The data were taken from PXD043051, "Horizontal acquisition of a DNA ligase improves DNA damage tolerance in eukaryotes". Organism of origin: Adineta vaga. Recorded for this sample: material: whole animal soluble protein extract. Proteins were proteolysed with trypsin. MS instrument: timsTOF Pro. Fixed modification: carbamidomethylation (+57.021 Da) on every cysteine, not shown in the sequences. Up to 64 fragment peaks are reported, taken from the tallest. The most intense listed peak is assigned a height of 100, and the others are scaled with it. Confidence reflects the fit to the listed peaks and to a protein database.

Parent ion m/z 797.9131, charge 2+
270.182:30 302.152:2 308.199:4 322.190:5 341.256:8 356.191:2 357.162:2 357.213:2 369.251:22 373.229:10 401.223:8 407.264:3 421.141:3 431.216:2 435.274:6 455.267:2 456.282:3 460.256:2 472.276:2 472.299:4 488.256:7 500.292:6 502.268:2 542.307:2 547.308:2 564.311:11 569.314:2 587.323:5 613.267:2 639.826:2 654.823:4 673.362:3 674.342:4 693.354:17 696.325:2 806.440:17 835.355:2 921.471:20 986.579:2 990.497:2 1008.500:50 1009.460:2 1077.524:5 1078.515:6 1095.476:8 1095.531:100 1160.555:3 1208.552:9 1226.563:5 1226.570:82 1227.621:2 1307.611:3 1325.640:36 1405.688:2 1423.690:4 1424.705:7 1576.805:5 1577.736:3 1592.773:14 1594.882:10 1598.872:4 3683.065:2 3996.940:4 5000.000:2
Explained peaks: 322.19 (y2); 435.27 (y3); 564.31 (y4); 693.35 (y5); 806.44 (y6); 921.47 (y7); 1008.50 (y8); 1095.53 (y9); 1226.57 (y10); 1325.64 (y11); 1424.71 (y12); 270.18 (b3); 369.25 (b4); 500.29 (b5); 587.32 (b6); 674.34 (b7); 1160.56 (b11); 990.50 (y8-H2O); 1077.52 (y9-H2O); 1078.52 (y9-NH3); 1208.55 (y10-H2O); 1307.61 (y11-H2O); 654.82 (y11-NH3^2+); 569.31 (b6-H2O); 341.26 (a4); 472.30 (a5); 421.14 (internal-MSSD)
Suggested sequence: GLVVMSSDLEEIFR, probability 0.99
Precursor mass error: +2.8 ppm
Bonds covered: 11 of 13
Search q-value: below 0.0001
Measured neutral mass: 1593.812 Da